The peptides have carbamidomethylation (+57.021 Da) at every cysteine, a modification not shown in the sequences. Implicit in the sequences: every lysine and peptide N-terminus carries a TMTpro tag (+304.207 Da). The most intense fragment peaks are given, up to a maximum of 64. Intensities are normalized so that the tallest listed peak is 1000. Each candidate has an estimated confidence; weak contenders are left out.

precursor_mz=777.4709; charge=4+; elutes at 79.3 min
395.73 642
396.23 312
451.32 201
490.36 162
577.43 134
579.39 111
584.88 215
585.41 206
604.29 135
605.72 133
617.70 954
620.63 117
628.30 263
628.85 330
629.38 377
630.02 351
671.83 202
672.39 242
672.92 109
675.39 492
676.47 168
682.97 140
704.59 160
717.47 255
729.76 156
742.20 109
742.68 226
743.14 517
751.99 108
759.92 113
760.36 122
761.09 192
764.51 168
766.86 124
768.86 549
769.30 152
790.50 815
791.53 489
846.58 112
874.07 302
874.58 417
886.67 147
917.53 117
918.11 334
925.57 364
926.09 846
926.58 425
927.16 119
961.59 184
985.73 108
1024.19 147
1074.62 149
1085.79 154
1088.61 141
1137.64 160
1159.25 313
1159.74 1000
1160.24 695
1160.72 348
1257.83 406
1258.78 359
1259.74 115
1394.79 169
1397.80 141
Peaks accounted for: y4^2+ = 395.73; y1 = 451.32; y2 = 579.39; b3 = 604.29; y9^2+ = 629.38; b4 or y3-H2O = 675.39; y4 = 790.50; y4 isotope = 791.53; y11^2+ = 874.07; y12^2+ = 917.53; b13^2+ = 925.57; b16^2+ = 1074.62; b8 = 1085.79; b18^2+ = 1159.25; y9 = 1257.83; y9 isotope = 1258.78
Best hit: VLSAVPITTSSGKPVTGLPNQK [firm]
Elemental formula: C121[13C]21H243N29[15N]6O40; Calculated mass: 3105.8583 Da; Precursor error: -1.2 ppm; Matched intensity: 30%; Bonds covered: 9 of 21; Protein: Phytase-like domain-containing protein (KY5_0552, A0A291Q1F8); Species: Streptomyces formicae; Order not shown by the fragments: V1-S3, A4-T8, T9-S10, G12-K13, P14-T16, G17-L18, P19-N20

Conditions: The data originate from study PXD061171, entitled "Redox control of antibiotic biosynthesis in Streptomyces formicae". Origin (species): Streptomyces formicae. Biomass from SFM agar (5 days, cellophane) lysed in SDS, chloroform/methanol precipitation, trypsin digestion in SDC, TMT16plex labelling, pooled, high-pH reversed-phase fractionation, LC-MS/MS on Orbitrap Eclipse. Recorded for this sample: material: whole-cell biomass; medium: SFM agar; time: 5 days growth. Peptides were generated by digestion with trypsin. MS instrument: Orbitrap Eclipse | fragmentation: CID. Fragment masses are of low resolution, good to about 0.5 m/z.